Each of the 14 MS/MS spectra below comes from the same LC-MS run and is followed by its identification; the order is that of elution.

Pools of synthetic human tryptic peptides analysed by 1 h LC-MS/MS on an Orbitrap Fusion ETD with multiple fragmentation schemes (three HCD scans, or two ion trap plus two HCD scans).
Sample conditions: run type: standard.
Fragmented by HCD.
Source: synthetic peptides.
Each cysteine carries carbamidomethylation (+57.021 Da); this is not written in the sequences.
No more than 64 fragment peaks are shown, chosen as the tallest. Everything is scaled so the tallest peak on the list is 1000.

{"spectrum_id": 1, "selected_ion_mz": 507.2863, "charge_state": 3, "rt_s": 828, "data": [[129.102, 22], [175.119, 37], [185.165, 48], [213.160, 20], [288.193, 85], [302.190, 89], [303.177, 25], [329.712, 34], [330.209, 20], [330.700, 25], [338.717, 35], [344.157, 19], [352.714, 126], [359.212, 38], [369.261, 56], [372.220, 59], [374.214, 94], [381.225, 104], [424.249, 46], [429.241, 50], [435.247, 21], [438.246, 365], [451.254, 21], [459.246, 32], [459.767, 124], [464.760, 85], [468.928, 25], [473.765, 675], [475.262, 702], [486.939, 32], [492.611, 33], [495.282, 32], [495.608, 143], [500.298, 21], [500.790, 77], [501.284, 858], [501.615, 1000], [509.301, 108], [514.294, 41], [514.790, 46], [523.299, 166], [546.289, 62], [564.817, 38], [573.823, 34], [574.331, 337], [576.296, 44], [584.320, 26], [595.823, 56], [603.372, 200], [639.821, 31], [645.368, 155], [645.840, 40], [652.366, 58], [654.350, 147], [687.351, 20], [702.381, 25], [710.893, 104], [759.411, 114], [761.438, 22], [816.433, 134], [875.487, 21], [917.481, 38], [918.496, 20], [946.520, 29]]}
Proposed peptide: VLRPHTGNAVTAQR - very strong, 99%
Fragment ions: 175.12 is y1; 303.18 is y2; 374.21 is y3; 475.26 is y4; 574.33 is y5; 645.37 is y6; 759.41 is y7; 816.43 is y8; 917.48 is y9; 459.25 is y9++; 576.30 is y11++; 654.35 is y12++; 710.89 is y13++; 213.16 is b2; 369.26 is b3; 603.37 is b5; 302.19 is b5++; 352.71 is b6++; 761.44 is b7; 381.23 is b7++; 875.49 is b8; 438.25 is b8++; 946.52 is b9; 473.77 is b9++; 523.30 is b10++; 573.82 is b11++; 645.84 is y12-NH3++; 702.38 is y13-NH3++; 372.22 is b7-H2O++; 429.24 is b8-H2O++; 464.76 is b9-H2O++; 514.29 is b10-H2O++; 514.79 is b10-NH3++; 564.82 is b11-H2O++; 185.17 is a2; 501.28 is parent-H2O+++; 501.62 is parent-NH3+++; 344.16 is TGNA internal

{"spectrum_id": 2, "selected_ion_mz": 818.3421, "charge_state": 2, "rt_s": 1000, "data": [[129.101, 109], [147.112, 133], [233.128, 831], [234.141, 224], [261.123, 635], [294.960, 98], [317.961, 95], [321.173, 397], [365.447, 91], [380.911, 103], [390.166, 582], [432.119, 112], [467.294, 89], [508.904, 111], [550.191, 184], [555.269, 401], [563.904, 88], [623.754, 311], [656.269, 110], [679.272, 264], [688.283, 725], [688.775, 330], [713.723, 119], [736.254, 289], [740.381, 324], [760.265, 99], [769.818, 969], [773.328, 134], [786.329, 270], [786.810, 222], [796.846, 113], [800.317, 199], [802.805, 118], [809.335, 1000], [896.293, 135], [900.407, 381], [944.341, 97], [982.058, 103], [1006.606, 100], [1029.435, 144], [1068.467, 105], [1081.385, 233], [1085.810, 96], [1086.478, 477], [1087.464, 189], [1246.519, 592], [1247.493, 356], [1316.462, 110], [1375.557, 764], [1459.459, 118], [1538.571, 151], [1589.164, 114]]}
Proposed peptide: PYECGECGKSFSSK - very strong, 99%
Fragment ions: 147.11 is y1; 234.14 is y2; 321.17 is y3; 555.27 is y5; 740.38 is y7; 900.41 is y8; 1086.48 is y10; 1246.52 is y11; 623.75 is y11++; 1375.56 is y12; 688.28 is y12++; 769.82 is y13++; 261.12 is b2; 390.17 is b3; 550.19 is b4; 736.25 is b6; 896.29 is b7; 1081.39 is b9; 129.10 is y1-H2O; 1068.47 is y10-H2O; 679.27 is y12-H2O++; 233.13 is a2; 809.34 is parent-H2O++

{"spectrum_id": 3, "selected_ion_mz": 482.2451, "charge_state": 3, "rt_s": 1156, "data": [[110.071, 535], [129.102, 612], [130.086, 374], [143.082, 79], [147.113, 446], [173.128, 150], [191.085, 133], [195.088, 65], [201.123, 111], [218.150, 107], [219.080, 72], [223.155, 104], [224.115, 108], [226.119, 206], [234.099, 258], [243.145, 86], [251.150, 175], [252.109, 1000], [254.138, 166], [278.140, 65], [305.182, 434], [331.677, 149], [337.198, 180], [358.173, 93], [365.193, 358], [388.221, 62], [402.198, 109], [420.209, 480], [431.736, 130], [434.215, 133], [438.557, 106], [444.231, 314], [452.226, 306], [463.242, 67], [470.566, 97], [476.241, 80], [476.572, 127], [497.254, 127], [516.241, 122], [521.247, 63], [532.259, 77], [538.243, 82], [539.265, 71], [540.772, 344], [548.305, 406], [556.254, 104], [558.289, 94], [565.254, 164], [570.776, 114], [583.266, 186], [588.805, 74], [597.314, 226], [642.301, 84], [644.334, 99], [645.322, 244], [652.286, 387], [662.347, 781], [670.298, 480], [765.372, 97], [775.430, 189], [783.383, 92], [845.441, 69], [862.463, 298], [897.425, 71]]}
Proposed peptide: GGHLSMSLNKDSAK - very strong, 99%
Fragment ions: 147.11 is y1; 218.15 is y2; 305.18 is y3; 420.21 is y4; 548.31 is y5; 662.35 is y6; 331.68 is y6++; 775.43 is y7; 388.22 is y7++; 862.46 is y8; 431.74 is y8++; 497.25 is y9++; 540.77 is y10++; 597.31 is y11++; 444.23 is y12+++; 463.24 is y13+++; 252.11 is b3; 365.19 is b4; 452.23 is b5; 583.27 is b6; 670.30 is b7; 783.38 is b8; 897.43 is b9; 570.78 is b11++; 129.10 is y1-H2O; 130.09 is y1-NH3; 201.12 is y2-NH3; 402.20 is y4-H2O; 644.33 is y6-H2O; 645.32 is y6-NH3; 845.44 is y8-NH3; 532.26 is y10-NH3++; 588.81 is y11-NH3++; 234.10 is b3-H2O; 434.22 is b5-H2O; 565.25 is b6-H2O; 652.29 is b7-H2O; 765.37 is b8-H2O; 224.12 is a3; 337.20 is a4; 642.30 is a7; 476.24 is parent-H2O+++; 476.57 is parent-NH3+++; 191.09 is SM-CO internal; 195.09 is GH internal; 219.08 is SM internal; 223.16 is HL-CO internal; 243.15 is NK internal; 251.15 is HL internal; 358.17 is NKD internal; 110.07 is H immonium

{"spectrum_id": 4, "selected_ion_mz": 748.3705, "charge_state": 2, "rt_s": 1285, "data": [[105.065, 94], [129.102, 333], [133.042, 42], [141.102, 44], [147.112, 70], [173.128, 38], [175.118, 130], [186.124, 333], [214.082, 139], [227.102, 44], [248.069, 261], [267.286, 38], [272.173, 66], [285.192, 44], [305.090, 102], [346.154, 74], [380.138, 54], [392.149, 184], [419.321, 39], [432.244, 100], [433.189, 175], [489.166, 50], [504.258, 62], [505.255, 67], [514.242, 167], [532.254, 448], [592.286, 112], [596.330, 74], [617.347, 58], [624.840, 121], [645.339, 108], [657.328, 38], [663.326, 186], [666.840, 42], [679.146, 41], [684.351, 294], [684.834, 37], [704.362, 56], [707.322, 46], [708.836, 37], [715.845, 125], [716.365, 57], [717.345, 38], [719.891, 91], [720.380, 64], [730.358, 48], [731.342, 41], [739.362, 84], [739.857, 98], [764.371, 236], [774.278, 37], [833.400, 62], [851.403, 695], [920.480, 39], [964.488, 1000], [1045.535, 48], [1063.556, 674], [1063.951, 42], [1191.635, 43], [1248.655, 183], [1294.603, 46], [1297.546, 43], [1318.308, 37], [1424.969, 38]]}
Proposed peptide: SCGKVLSTASAMQR - very strong, 99%
Fragment ions: 175.12 is y1; 505.26 is y4; 592.29 is y5; 663.33 is y6; 764.37 is y7; 851.40 is y8; 964.49 is y9; 1063.56 is y10; 596.33 is y11++; 624.84 is y12++; 248.07 is b2; 305.09 is b3; 433.19 is b4; 532.25 is b5; 645.34 is b6; 833.40 is y8-H2O; 1045.54 is y10-H2O; 514.24 is b5-H2O; 504.26 is a5; 617.35 is a6; 739.36 is parent-H2O++; 739.86 is parent-NH3++; 186.12 is GK internal; 285.19 is GKV internal; 346.15 is CGK internal; 133.04 is C(cam) immonium

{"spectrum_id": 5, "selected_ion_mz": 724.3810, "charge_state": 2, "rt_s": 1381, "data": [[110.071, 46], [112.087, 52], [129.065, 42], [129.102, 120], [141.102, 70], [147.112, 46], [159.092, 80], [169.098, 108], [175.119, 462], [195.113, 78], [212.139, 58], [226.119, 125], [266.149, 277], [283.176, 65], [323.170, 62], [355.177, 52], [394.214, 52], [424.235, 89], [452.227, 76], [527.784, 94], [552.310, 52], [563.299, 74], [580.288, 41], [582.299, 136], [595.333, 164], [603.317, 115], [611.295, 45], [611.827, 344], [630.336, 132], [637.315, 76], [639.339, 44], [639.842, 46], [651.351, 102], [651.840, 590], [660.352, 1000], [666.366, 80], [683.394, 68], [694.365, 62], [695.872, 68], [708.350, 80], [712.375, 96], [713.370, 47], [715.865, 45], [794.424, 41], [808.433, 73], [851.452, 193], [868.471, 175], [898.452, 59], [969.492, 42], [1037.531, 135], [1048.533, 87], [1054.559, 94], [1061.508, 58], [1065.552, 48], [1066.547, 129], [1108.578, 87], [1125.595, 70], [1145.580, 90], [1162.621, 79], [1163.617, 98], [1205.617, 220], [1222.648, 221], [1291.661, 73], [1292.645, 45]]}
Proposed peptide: GAPPAWGQAPSPRR - very strong, 99%
Fragment ions: 175.12 is y1; 683.39 is y6; 868.47 is y8; 1054.56 is y9; 527.78 is y9++; 1125.60 is y10; 563.30 is y10++; 1222.65 is y11; 611.83 is y11++; 660.35 is y12++; 695.87 is y13++; 129.07 is b2; 226.12 is b3; 323.17 is b4; 394.21 is b5; 580.29 is b6; 637.32 is b7; 595.33 is y5-NH3; 666.37 is y6-NH3; 794.42 is y7-NH3; 851.45 is y8-NH3; 1037.53 is y9-NH3; 1108.58 is y10-NH3; 1205.62 is y11-NH3; 603.32 is y11-NH3++; 651.35 is y12-H2O++; 651.84 is y12-NH3++; 715.87 is parent-NH3++; 141.10 is AP-CO internal; 169.10 is AP internal; 195.11 is PP internal; 266.15 is APP internal; 355.18 is PAW internal; 452.23 is PPAW internal; 611.30 is PAWGQA internal; 112.09 is R-NH3 immonium; 159.09 is W immonium

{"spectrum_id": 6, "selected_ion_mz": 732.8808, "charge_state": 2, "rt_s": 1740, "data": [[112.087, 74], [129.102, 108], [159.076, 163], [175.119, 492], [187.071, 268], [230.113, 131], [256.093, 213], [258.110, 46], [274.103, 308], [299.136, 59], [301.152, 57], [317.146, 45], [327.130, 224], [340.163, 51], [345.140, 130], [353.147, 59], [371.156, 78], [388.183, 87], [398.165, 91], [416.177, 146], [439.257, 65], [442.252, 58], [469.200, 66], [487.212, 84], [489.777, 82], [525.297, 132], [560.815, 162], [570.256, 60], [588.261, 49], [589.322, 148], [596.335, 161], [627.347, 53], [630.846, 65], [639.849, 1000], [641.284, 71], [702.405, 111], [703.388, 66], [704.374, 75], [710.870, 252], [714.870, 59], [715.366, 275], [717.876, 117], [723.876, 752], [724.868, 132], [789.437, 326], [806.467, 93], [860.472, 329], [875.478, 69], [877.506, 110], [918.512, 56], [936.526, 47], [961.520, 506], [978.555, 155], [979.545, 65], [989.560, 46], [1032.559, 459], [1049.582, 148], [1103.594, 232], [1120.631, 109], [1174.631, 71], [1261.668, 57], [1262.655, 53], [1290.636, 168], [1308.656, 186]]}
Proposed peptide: GESAAATASLFQRR - very strong, 99%
Fragment ions: 175.12 is y1; 806.47 is y6; 877.51 is y7; 439.26 is y7++; 978.56 is y8; 489.78 is y8++; 1049.58 is y9; 525.30 is y9++; 1120.63 is y10; 560.82 is y10++; 596.34 is y11++; 639.85 is y12++; 704.37 is y13++; 187.07 is b2; 274.10 is b3; 345.14 is b4; 416.18 is b5; 487.21 is b6; 588.26 is b7; 1290.64 is b13; 442.25 is y3-NH3; 589.32 is y4-NH3; 702.41 is y5-NH3; 789.44 is y6-NH3; 860.47 is y7-NH3; 961.52 is y8-NH3; 1032.56 is y9-NH3; 1103.59 is y10-NH3; 1174.63 is y11-NH3; 1261.67 is y12-NH3; 630.85 is y12-H2O++; 256.09 is b3-H2O; 327.13 is b4-H2O; 398.17 is b5-H2O; 469.20 is b6-H2O; 570.26 is b7-H2O; 641.28 is b8-H2O; 159.08 is a2; 317.15 is a4; 388.18 is a5; 1262.66 is a13; 723.88 is parent-H2O++; 230.11 is SAA internal; 301.15 is SAAA internal; 112.09 is R-NH3 immonium

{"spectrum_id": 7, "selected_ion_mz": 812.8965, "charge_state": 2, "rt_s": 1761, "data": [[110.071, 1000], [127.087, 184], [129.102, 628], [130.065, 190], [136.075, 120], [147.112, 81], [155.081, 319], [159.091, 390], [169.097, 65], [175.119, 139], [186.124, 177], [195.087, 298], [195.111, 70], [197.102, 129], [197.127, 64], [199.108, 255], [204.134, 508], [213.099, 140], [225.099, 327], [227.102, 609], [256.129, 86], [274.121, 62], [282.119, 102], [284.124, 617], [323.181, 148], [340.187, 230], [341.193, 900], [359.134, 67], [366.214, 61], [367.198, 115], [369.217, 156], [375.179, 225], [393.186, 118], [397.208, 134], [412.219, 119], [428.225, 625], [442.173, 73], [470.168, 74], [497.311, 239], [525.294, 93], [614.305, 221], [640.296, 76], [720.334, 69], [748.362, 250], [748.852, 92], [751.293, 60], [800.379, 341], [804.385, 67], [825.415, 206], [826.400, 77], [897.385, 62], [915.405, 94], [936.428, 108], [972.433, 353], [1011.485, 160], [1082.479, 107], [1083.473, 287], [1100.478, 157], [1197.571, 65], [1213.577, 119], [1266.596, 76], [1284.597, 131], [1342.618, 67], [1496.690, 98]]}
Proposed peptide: KGPEIQGDWWSHGK - very strong, 99%
Fragment ions: 147.11 is y1; 204.13 is y2; 341.19 is y3; 428.23 is y4; 614.31 is y5; 800.38 is y6; 915.41 is y7; 972.43 is y8; 1100.48 is y9; 1213.58 is y10; 1342.62 is y11; 720.33 is y12++; 1496.69 is y13; 748.85 is y13++; 186.12 is b2; 412.22 is b4; 825.42 is b8; 1011.49 is b9; 1197.57 is b10; 1284.60 is b11; 129.10 is y1-H2O; 323.18 is y3-H2O; 1082.48 is y9-H2O; 1083.47 is y9-NH3; 169.10 is b2-NH3; 1266.60 is b11-H2O; 804.39 is parent-NH3++; 127.09 is GP-CO internal; 155.08 is GP internal; 195.09 is HG internal; 197.10 is SH-CO internal; 199.11 is PE-CO internal; 225.10 is SH internal; 227.10 is PE internal; 274.12 is WS internal; 282.12 is SHG internal; 284.12 is GPE internal; 340.19 is PEI internal; 359.13 is GDW internal; 397.21 is GPEI internal; 640.30 is PEIQGD internal; 110.07 is H immonium; 159.09 is W immonium

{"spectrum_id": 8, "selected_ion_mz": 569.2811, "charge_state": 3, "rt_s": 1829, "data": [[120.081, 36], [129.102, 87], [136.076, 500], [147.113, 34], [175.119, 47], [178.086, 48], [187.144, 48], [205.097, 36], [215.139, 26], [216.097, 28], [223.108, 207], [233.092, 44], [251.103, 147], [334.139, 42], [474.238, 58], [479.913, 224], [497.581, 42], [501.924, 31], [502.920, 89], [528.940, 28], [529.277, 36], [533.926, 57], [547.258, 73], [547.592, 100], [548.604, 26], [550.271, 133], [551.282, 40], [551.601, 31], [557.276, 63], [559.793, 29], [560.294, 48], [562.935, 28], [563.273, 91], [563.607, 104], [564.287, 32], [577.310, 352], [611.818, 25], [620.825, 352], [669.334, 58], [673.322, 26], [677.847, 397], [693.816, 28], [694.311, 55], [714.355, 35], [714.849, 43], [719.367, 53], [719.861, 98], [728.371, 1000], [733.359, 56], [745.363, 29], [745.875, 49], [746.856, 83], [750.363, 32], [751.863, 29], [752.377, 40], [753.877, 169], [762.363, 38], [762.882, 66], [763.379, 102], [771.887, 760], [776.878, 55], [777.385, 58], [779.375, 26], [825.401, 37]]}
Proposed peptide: YSTNSPNYRIFSTR - strong, 90%
Fragment ions: 175.12 is y1; 577.31 is y9++; 620.83 is y10++; 677.85 is y11++; 728.37 is y12++; 771.89 is y13++; 251.10 is b2; 611.82 is y10-H2O++; 669.33 is y11-NH3++; 719.37 is y12-H2O++; 719.86 is y12-NH3++; 762.88 is y13-H2O++; 763.38 is y13-NH3++; 233.09 is b2-H2O; 334.14 is b3-H2O; 223.11 is a2; 563.27 is parent-H2O+++; 563.61 is parent-NH3+++; 216.10 is TN internal; 120.08 is F immonium; 136.08 is Y immonium

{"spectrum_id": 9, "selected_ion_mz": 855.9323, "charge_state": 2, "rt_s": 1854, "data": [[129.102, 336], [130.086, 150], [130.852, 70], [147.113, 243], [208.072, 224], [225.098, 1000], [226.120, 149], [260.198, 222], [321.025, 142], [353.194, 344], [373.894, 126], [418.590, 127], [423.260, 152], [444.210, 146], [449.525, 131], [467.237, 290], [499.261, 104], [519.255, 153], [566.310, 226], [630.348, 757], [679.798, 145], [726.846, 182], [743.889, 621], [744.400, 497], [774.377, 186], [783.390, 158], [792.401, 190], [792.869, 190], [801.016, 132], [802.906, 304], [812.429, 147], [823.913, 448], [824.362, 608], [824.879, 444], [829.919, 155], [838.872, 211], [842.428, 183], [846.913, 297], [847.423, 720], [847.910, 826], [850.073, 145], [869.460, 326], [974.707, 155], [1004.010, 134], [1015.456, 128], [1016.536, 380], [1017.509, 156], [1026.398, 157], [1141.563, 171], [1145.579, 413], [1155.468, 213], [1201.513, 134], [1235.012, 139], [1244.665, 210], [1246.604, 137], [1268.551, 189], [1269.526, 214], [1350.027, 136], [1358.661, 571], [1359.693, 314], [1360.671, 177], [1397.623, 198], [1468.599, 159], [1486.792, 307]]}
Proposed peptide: SHKNVEFGQNFYLK - very strong, 99%
Fragment ions: 147.11 is y1; 260.20 is y2; 423.26 is y3; 812.43 is y6; 869.46 is y7; 1016.54 is y8; 1145.58 is y9; 1358.66 is y11; 1486.79 is y12; 743.89 is y12++; 225.10 is b2; 353.19 is b3; 467.24 is b4; 566.31 is b5; 842.43 is b7; 129.10 is y1-H2O; 130.09 is y1-NH3; 774.38 is b13-NH3++; 846.91 is parent-H2O++; 847.42 is parent-NH3++

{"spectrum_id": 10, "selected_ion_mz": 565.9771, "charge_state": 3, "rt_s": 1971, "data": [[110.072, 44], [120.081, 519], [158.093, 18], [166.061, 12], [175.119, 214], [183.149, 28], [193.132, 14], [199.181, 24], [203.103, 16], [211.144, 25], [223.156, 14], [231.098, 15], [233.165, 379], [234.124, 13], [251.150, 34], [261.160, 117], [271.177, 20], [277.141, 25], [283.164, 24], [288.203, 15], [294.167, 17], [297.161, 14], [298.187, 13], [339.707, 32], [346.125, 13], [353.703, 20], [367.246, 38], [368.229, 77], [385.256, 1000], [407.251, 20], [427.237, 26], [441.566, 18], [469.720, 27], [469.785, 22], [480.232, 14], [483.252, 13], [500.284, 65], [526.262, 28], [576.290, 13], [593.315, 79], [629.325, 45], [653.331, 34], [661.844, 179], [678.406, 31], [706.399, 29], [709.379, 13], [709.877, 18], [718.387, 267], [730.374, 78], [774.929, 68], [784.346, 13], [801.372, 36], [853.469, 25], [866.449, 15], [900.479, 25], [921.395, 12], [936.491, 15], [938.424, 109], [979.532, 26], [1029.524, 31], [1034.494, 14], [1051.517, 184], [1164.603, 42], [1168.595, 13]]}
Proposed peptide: FLLHREGITEDPLR - very strong, 99%
Fragment ions: 175.12 is y1; 288.20 is y2; 385.26 is y3; 193.13 is y3++; 500.28 is y4; 629.33 is y5; 730.37 is y6; 900.48 is y8; 1029.52 is y9; 593.32 is y10++; 661.84 is y11++; 441.57 is y11+++; 718.39 is y12++; 774.93 is y13++; 261.16 is b2; 853.47 is b7; 427.24 is b7++; 158.09 is y1-NH3; 271.18 is y2-NH3; 367.25 is y3-H2O; 368.23 is y3-NH3; 483.25 is y4-NH3; 1168.60 is y10-NH3; 653.33 is y11-NH3++; 709.38 is y12-H2O++; 709.88 is y12-NH3++; 233.17 is a2; 183.15 is PL-CO internal; 203.10 is TE-CO internal; 211.14 is PL internal; 223.16 is LH-CO internal; 231.10 is TE internal; 251.15 is LH internal; 294.17 is HR internal; 346.13 is TED internal; 407.25 is LHR internal; 480.23 is HREG internal; 110.07 is H immonium; 120.08 is F immonium

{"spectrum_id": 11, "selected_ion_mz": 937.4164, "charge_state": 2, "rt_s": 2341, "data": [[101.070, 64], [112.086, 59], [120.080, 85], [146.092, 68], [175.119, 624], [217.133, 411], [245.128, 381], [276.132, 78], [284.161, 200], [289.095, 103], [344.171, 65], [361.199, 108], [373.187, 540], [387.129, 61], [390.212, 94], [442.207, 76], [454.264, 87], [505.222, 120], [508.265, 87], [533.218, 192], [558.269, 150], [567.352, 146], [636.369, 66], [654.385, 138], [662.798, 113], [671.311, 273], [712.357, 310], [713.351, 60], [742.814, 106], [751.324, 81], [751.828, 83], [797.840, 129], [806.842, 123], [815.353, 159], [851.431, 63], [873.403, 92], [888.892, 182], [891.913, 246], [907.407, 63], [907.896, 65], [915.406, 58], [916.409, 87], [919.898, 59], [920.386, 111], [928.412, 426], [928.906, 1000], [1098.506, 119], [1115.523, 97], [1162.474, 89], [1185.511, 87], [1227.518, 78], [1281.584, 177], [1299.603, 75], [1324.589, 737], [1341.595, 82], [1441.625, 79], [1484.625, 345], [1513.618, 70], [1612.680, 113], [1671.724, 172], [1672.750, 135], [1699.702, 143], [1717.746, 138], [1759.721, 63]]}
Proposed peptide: PFQCPECSRGFFWR - very strong, 99%
Fragment ions: 175.12 is y1; 361.20 is y2; 508.27 is y3; 712.36 is y5; 1115.52 is y8; 558.27 is y8++; 1341.60 is y10; 671.31 is y10++; 751.32 is y11++; 815.35 is y12++; 888.89 is y13++; 245.13 is b2; 373.19 is b3; 533.22 is b4; 1162.47 is b9; 1513.62 is b12; 1699.70 is b13; 344.17 is y2-NH3; 851.43 is y6-NH3; 1098.51 is y8-NH3; 1227.52 is y9-NH3; 1324.59 is y10-NH3; 662.80 is y10-NH3++; 1484.63 is y11-NH3; 742.81 is y11-NH3++; 1612.68 is y12-NH3; 806.84 is y12-NH3++; 1759.72 is y13-NH3; 217.13 is a2; 505.22 is a4; 1671.72 is a13; 928.41 is parent-H2O++; 928.91 is parent-NH3++; 276.13 is FQ internal; 289.10 is QC internal; 101.07 is Q immonium; 112.09 is R-NH3 immonium; 120.08 is F immonium; 751.83 is y11++ M+1

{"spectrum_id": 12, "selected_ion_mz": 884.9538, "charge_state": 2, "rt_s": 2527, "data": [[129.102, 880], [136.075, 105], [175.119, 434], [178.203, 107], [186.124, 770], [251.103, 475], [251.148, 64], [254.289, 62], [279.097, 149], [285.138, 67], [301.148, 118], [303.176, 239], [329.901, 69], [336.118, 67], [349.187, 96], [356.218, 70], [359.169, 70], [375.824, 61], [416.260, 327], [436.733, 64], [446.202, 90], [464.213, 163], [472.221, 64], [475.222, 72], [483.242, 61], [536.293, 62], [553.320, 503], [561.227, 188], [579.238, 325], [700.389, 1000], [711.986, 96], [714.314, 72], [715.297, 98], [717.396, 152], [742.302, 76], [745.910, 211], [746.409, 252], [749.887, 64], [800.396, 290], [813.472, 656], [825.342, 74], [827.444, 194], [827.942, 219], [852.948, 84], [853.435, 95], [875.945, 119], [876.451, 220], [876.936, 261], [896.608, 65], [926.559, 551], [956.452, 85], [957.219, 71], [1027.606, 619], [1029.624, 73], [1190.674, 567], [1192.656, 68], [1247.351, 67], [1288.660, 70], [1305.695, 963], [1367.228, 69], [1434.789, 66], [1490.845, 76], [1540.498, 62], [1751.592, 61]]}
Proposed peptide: DYGKDYTLIFHLQR - very strong, 99%
Fragment ions: 175.12 is y1; 303.18 is y2; 416.26 is y3; 553.32 is y4; 700.39 is y5; 813.47 is y6; 926.56 is y7; 1027.61 is y8; 1190.67 is y9; 1305.70 is y10; 717.40 is y11++; 745.91 is y12++; 827.44 is y13++; 279.10 is b2; 336.12 is b3; 464.21 is b4; 579.24 is b5; 742.30 is b6; 536.29 is y4-NH3; 1288.66 is y10-NH3; 446.20 is b4-H2O; 561.23 is b5-H2O; 825.34 is b7-H2O; 251.10 is a2; 875.95 is parent-H2O++; 876.45 is parent-NH3++; 186.12 is GK internal; 251.15 is HL internal; 301.15 is GKD internal; 349.19 is YGK internal; 136.08 is Y immonium; 746.41 is y12++ M+1; 827.94 is y13++ M+1

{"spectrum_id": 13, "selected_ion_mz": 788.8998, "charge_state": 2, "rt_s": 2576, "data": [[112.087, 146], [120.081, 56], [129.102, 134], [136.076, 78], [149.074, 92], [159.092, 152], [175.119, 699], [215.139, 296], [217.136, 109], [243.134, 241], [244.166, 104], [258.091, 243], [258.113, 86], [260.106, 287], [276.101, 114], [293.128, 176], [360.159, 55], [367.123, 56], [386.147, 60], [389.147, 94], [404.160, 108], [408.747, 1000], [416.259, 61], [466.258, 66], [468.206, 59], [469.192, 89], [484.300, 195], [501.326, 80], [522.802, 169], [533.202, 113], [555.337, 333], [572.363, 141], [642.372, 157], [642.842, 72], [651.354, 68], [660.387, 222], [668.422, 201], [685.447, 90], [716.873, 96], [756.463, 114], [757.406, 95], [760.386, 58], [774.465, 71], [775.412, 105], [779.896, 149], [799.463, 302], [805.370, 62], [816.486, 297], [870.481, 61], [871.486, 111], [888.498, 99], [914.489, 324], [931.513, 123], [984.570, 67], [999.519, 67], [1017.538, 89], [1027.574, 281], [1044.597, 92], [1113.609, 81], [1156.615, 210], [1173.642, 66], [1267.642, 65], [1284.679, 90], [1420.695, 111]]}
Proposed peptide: GSMQELDMLAGLRR - very strong, 99%
Fragment ions: 175.12 is y1; 501.33 is y4; 572.36 is y5; 685.45 is y6; 816.49 is y7; 408.75 is y7++; 931.51 is y8; 466.26 is y8++; 1044.60 is y9; 522.80 is y9++; 1173.64 is y10; 651.35 is y11++; 716.87 is y12++; 760.39 is y13++; 276.10 is b3; 404.16 is b4; 533.20 is b5; 484.30 is y4-NH3; 555.34 is y5-NH3; 668.42 is y6-NH3; 799.46 is y7-NH3; 914.49 is y8-NH3; 1027.57 is y9-NH3; 1156.62 is y10-NH3; 1284.68 is y11-NH3; 642.84 is y11-NH3++; 258.09 is b3-H2O; 386.15 is b4-H2O; 779.90 is parent-H2O++; 215.14 is EL-CO internal; 243.13 is EL internal; 260.11 is MQ internal; 360.16 is LDM internal; 389.15 is MQE internal; 112.09 is R-NH3 immonium

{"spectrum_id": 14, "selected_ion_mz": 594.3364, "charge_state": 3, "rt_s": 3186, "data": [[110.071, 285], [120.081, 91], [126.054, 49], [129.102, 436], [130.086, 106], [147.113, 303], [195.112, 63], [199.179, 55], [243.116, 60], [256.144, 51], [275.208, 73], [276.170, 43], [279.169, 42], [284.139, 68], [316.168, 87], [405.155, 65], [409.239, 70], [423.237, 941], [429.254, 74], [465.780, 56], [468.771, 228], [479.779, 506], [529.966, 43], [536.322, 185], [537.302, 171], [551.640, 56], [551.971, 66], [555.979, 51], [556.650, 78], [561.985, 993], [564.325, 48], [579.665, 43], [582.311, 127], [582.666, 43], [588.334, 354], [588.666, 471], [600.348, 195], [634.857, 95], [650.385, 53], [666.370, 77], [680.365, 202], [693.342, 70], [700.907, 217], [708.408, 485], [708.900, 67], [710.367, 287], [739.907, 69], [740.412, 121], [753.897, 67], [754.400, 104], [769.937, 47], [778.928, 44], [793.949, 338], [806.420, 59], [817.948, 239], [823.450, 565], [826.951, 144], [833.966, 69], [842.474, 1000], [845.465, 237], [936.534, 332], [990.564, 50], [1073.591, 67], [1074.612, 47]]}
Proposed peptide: PPWTLLHLLQCFKK - very strong, 99%
Fragment ions: 147.11 is y1; 275.21 is y2; 582.31 is y4; 710.37 is y5; 823.45 is y6; 936.53 is y7; 468.77 is y7++; 1073.59 is y8; 537.30 is y8++; 650.39 is y10++; 700.91 is y11++; 793.95 is y12++; 842.47 is y13++; 561.99 is y13+++; 195.11 is b2; 708.41 is b6; 845.47 is b7; 423.24 is b7++; 479.78 is b8++; 536.32 is b9++; 600.35 is b10++; 680.37 is b11++; 753.90 is b12++; 817.95 is b13++; 129.10 is y1-H2O; 130.09 is y1-NH3; 693.34 is y5-NH3; 806.42 is y6-NH3; 833.97 is y13-NH3++; 588.33 is parent-H2O+++; 588.67 is parent-NH3+++; 256.14 is PW-CO internal; 276.17 is FK internal; 284.14 is PW internal; 110.07 is H immonium; 120.08 is F immonium; 754.40 is b12++ M+1